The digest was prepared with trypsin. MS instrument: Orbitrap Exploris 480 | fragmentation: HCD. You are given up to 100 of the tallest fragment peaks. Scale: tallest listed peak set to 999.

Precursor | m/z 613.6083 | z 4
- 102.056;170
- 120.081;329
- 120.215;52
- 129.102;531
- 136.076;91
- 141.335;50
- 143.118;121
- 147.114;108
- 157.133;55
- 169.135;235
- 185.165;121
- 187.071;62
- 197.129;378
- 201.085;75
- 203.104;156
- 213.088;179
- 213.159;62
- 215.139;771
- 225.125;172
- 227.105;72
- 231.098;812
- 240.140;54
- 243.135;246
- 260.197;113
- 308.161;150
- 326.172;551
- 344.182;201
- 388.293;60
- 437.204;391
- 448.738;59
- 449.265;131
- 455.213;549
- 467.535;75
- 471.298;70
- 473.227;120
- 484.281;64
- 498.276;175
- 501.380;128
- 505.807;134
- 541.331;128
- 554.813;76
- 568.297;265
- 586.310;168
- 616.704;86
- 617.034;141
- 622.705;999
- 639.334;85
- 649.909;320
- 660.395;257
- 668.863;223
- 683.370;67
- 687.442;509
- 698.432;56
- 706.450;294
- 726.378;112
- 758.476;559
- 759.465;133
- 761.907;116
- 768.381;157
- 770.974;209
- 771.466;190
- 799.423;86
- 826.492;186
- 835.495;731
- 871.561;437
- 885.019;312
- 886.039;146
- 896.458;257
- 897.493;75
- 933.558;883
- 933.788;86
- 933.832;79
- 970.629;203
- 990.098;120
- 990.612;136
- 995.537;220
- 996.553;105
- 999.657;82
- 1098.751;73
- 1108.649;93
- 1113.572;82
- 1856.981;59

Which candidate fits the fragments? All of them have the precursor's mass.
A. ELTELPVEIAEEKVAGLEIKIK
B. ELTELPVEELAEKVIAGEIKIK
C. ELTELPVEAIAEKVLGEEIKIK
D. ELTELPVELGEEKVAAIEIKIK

Answer: B
Matched ions (b and y): 18 for A, 23 for B, 18 for C and 16 for D.

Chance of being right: 99%
What each peak is: 622.71 y17+++, 933.56 y17++, 231.10 int(TE), 215.14 a2, 835.50 y15++, 758.48 y7, 326.17 b3-H2O, 455.21 b4-H2O, 129.10 y1-H2O, 687.44 y6, 871.56 y8, 197.13 int(PV), 649.91 y12++, 885.02 y16++, 706.45 y13++, 568.30 b5-H2O, 660.40 y18+++, 243.14 b2, 169.14 int(PV-CO), 770.97 y14++, 970.63 y9, 344.18 b3, 826.49 y15-H2O++, 213.09 int(TE-H2O), 225.13 b2-H2O, 102.06 a1, 586.31 b5, 203.10 int(TE-CO), 501.38 y4, 185.17 int(VI-CO), 990.10 y18++, 473.23 b4, 260.20 y2, 147.11 y1, 639.33 int(PVEELA), 471.30 y13+++, 683.37 b6, 187.07 int(GE), 213.16 int(VI), 388.29 y3